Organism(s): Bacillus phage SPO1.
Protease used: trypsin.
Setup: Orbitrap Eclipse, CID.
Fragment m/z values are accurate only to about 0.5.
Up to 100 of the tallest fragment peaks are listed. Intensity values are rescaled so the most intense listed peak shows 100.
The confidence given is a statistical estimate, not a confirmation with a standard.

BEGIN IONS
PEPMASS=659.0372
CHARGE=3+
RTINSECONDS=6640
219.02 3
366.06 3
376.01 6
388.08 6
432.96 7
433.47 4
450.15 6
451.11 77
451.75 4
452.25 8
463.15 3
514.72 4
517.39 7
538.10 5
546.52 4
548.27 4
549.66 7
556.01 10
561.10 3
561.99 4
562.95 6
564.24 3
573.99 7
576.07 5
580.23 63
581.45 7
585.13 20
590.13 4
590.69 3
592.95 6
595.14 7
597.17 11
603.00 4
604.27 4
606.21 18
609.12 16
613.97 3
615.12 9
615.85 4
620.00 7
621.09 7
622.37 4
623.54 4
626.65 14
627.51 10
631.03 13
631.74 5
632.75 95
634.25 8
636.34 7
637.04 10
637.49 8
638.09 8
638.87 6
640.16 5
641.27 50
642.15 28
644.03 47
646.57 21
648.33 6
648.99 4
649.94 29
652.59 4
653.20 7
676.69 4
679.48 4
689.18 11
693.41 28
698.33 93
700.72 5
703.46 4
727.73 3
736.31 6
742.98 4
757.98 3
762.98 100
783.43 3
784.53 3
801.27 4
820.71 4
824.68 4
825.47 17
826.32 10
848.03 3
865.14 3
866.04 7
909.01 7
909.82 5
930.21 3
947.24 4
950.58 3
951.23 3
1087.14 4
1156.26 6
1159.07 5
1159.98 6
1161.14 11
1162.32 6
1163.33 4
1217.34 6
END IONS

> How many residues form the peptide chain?
Peptide length = 12 residues.

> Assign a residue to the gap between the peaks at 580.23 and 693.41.
Gap 113.18: leucine or isoleucine (L/I), residue mass 113.08.

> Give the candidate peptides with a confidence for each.
(+304.21)-TQLGDQYTALEK(+304.21) (prob. 0.99)

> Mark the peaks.
| m/z | ion |
|---|---|
| 451.11 | y1+ |
| 580.23 | y2+ |
| 693.41 | y3+ |
| 514.72 | y6++ |
| 556.01 | b7++ |
| 606.21 | b8++ |
| 698.33 | b10++ |
| 762.98 | b11++ |
| 597.17 | b8-H2O++ |
| 632.75 | b9-H2O++ |
| 689.18 | b10-H2O++ |

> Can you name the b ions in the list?
b7, b8, b10 and b11.

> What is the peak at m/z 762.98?
m/z 762.98 is identified as b11++, representing the first 11 residues (TQLGDQYTALE), charge 2+.

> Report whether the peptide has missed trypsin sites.
No missed cleavages.